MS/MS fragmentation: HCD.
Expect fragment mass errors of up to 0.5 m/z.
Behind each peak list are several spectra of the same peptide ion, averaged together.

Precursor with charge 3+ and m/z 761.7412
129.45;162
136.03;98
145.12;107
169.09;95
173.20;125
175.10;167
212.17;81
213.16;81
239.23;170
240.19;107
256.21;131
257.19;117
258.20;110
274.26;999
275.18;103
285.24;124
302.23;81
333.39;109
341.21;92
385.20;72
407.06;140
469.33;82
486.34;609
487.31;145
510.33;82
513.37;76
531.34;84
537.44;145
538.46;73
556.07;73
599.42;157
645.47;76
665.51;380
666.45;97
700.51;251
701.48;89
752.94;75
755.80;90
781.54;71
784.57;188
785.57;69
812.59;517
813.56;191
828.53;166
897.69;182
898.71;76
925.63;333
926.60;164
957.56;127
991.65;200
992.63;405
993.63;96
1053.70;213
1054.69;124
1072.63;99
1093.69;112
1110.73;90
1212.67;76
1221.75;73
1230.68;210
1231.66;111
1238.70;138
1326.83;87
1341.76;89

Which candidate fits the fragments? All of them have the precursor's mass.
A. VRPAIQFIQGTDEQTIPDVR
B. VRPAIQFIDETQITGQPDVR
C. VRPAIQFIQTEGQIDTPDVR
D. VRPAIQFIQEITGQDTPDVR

The answer is A, VRPAIQFIQGTDEQTIPDVR. Compare the matched b and y ions: 21 for A, 12 for B, 14 for C and 14 for D.

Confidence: 0.99
Fragment matches: [(175.10, "y1"), (239.23, "b2-NH3"), (256.21, "b2"), (274.26, "y2"), (333.39, "b6²⁺"), (407.06, "b7²⁺"), (469.33, "y4-NH3"), (486.34, "y4"), (487.31, "y4+i"), (537.44, "b5"), (556.07, "b10²⁺"), (599.42, "y5"), (665.51, "b6"), (666.45, "b6+i"), (700.51, "y6"), (701.48, "y6+i"), (755.80, "precursor-H2O³⁺"), (784.57, "a7"), (812.59, "b7"), (813.56, "b7+i"), (828.53, "y7"), (925.63, "b8"), (926.60, "b8+i"), (957.56, "y8"), (1053.70, "b9"), (1054.69, "b9+i"), (1072.63, "y9"), (1093.69, "b10-NH3"), (1110.73, "b10"), (1212.67, "y11-H2O"), (1230.68, "y11"), (1231.66, "y11+i"), (1326.83, "b12")]